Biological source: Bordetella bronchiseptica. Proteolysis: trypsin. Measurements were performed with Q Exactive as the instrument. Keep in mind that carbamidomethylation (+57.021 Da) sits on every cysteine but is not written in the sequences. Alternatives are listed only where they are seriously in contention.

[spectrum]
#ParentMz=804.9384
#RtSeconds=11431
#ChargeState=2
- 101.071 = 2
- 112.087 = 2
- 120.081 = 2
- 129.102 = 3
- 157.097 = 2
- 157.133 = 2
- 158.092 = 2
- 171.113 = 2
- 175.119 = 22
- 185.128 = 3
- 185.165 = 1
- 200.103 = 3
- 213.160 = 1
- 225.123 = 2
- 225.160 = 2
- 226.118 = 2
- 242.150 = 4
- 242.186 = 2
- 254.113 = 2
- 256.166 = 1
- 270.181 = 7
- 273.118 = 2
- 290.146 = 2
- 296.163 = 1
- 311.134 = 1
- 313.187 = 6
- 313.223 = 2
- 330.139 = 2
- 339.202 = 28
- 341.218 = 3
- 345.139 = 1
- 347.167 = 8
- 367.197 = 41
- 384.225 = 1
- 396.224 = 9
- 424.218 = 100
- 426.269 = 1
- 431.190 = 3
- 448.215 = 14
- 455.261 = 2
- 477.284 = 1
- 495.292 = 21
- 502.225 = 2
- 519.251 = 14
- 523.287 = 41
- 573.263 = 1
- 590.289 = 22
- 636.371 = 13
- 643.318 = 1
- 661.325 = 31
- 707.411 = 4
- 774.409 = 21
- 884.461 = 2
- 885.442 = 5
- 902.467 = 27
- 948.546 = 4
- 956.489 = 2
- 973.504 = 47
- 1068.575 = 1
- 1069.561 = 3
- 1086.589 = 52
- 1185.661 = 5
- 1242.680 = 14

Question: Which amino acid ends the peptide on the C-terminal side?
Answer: That is arginine (R).

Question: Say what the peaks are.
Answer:
m/z 101.071: imm Q
m/z 112.087: imm R-NH3
m/z 129.102: internal-GV-CO
m/z 157.097: internal-GV
m/z 157.133: internal-AL-CO
m/z 158.092: y1-NH3
m/z 171.113: internal-LG
m/z 175.119: y1
m/z 185.128: internal-AL
m/z 185.165: internal-VL-CO
m/z 200.103: internal-AQ
m/z 213.160: internal-VL
m/z 226.118: a3
m/z 242.150: internal-QL
m/z 254.113: b3
m/z 256.166: internal-AAL
m/z 270.181: internal-LGV
m/z 273.118: y2-NH3
m/z 290.146: y2
m/z 313.187: internal-LAQ
m/z 330.139: y3-NH3
m/z 339.202: a4
m/z 341.218: internal-ALGV
m/z 345.139: internal-ATGD
m/z 347.167: y3
m/z 367.197: b4
m/z 384.225: internal-AQLA
m/z 396.224: a5
m/z 424.218: b5
m/z 426.269: internal-LAQL
m/z 431.190: y4-NH3
m/z 448.215: y4
m/z 495.292: a6
m/z 502.225: y5-NH3
m/z 519.251: y5
m/z 523.287: b6
m/z 573.263: y6-NH3
m/z 590.289: y6
m/z 636.371: b7
m/z 643.318: y7-H2O
m/z 661.325: y7
m/z 707.411: b8
m/z 774.409: y8
m/z 884.461: y9-H2O
m/z 885.442: y9-NH3
m/z 902.467: y9
m/z 948.546: b10
m/z 973.504: y10
m/z 1068.575: y11-H2O
m/z 1069.561: y11-NH3
m/z 1086.589: y11
m/z 1185.661: y12
m/z 1242.680: y13

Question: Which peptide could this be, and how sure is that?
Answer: (-17.03)-QAALGVLAQLAAATGDR 99%

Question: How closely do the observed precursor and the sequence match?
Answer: The deviation from the calculated m/z of 804.9388 is -0.5 ppm.

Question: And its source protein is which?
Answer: Endoribonuclease L-PSP (L490_3015, A0ABR4RC35), residues 70 to 86.

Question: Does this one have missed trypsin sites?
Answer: None present.